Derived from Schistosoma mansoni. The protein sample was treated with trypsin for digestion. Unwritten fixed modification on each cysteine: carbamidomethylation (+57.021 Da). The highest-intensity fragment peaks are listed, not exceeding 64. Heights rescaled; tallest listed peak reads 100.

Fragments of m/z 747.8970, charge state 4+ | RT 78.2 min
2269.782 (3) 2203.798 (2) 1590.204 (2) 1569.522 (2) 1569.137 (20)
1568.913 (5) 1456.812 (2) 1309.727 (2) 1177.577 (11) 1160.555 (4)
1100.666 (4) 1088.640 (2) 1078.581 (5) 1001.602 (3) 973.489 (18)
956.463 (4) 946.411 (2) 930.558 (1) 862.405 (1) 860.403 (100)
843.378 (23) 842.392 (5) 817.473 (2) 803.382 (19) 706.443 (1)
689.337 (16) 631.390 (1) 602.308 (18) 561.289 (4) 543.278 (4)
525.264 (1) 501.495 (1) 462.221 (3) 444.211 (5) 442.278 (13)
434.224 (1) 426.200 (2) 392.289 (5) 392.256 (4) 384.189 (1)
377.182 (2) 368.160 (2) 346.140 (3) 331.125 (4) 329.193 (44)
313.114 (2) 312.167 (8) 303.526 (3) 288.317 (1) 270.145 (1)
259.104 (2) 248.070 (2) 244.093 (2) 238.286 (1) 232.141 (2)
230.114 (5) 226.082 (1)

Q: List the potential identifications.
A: SSSSLVKKLAVATTQFYGFIGNSCLPGR, probability 0.99

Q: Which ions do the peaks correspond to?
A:
230.114,internal TQ
232.141,y(2)+
244.093,b(3)-H2O+
248.070,internal SC
259.104,internal GNS
312.167,y(3)-NH3+
329.193,y(3)+
331.125,b(4)-H2O+
368.160,internal FYG
377.182,internal TQF
434.224,a(5)+
442.278,y(4)+
444.211,b(5)-H2O+
462.221,b(5)+
543.278,b(6)-H2O+
561.289,b(6)+
602.308,y(5)+
689.337,y(6)+
803.382,y(7)+
817.473,b(8)+
842.392,y(8)-H2O+
843.378,y(8)-NH3+
860.403,y(8)+
930.558,b(9)+
956.463,y(9)-NH3+
973.489,y(9)+
1001.602,b(10)+
1100.666,b(11)+
1160.555,y(11)-NH3+
1177.577,y(11)+

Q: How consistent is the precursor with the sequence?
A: The expected m/z is 747.8957, making the error +1.7 ppm.

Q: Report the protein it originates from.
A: Glycogen debranching enzyme (A0A3Q0KC14), residues 1127 to 1154.

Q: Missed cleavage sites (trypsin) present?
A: 2, located after K7 and K8.

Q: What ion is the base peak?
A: The peak at m/z 860.403 is assigned to y(8)+, which represents the last 8 residues (GNSCLPGR), charge 1+.